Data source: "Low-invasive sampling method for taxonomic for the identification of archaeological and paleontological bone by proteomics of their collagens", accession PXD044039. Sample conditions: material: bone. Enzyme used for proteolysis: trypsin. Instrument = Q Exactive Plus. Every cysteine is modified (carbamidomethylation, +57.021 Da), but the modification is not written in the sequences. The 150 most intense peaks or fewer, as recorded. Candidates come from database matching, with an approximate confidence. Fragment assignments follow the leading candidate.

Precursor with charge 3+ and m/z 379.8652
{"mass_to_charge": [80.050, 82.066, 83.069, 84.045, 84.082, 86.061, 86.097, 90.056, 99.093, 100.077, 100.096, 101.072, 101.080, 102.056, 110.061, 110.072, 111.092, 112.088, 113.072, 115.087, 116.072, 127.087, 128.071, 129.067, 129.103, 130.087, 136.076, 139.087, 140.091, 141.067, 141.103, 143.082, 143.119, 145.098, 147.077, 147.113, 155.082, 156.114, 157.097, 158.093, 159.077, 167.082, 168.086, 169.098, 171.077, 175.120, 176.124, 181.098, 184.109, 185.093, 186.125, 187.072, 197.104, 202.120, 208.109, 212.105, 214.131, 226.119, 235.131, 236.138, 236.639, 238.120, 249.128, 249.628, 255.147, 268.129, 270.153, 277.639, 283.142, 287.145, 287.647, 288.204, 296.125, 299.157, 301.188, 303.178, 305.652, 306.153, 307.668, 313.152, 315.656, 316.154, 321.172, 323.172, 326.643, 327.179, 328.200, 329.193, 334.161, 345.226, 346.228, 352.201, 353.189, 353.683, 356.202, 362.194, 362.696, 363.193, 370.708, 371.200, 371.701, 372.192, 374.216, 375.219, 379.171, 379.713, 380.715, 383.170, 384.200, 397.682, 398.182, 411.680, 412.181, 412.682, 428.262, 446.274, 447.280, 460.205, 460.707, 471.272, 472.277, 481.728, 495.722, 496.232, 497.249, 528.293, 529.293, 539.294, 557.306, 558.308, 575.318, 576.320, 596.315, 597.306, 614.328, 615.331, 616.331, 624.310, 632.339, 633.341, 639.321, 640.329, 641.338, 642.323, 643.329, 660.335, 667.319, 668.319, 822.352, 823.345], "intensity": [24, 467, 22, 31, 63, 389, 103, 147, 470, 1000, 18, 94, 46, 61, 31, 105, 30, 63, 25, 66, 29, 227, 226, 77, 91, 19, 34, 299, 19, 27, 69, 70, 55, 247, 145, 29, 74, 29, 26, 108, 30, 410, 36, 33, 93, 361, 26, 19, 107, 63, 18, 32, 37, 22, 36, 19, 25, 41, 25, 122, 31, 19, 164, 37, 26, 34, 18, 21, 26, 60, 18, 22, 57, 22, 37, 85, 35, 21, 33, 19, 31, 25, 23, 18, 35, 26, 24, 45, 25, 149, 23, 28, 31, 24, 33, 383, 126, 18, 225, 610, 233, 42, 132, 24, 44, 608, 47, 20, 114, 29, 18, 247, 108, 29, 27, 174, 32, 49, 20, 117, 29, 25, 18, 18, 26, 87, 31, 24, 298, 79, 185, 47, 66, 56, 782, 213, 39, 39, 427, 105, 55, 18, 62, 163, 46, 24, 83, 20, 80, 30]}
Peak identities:
175.120 y1 +R
303.178 y3 +GA
374.216 y4 +A
471.272 y5 +P
236.138 y5^2
528.293 y6 +G
641.338 y7 +P[Oxidation]
321.172 y7^2
214.131 b2 +GR
327.179 b3 +P[Oxidation]
384.200 b4 +G
497.249 b5 +P[Oxidation]
249.128 b5^2
305.652 b6^2 +P[Oxidation]
667.319 b7 +G
334.161 b7^2
158.093 y1-NH3
624.310 y7-NH3
197.104 b2-NH3
639.321 a7
112.088 imm R-NH3
176.124 y1 13C
236.639 y5^2 13C
249.628 b5^2 13C
306.153 b6^2 13C
375.219 y4 13C
472.277 y5 13C
529.293 y6 13C
640.329 a7 13C
668.319 b7 13C
Proposed peptide: GRP[Oxidation]GP[Oxidation]P[Oxidation]GPAGAR (0.40) / anything else (0.60)